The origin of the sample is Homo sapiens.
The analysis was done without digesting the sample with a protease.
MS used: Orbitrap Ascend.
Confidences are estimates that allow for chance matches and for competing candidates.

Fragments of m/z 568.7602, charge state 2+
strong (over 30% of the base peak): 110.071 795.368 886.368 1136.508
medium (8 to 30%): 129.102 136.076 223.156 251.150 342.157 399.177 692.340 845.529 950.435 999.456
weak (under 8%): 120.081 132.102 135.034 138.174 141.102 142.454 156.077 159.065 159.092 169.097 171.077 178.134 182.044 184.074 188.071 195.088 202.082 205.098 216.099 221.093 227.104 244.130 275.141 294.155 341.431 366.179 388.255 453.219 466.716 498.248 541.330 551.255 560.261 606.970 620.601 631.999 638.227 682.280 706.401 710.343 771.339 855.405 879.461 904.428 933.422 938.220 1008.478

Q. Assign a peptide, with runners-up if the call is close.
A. HLDGSEVGHW (high)

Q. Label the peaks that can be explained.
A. imm(H) = 110.071, imm(W) = 159.092, y1 = 205.098, a2 = 223.156, b2 = 251.150, internal VGH = 294.155, y2 = 342.157, b3 = 366.179, y3 = 399.177, b9++ = 466.716, y4 = 498.248, y7 = 771.339, b8 = 795.368, y8 = 886.368, y9 = 999.456, parent = 1136.508

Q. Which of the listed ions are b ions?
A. b2, b3, b8 and b9.

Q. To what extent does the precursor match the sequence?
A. Calculation gives m/z 568.7596, hence an error of +1.0 ppm.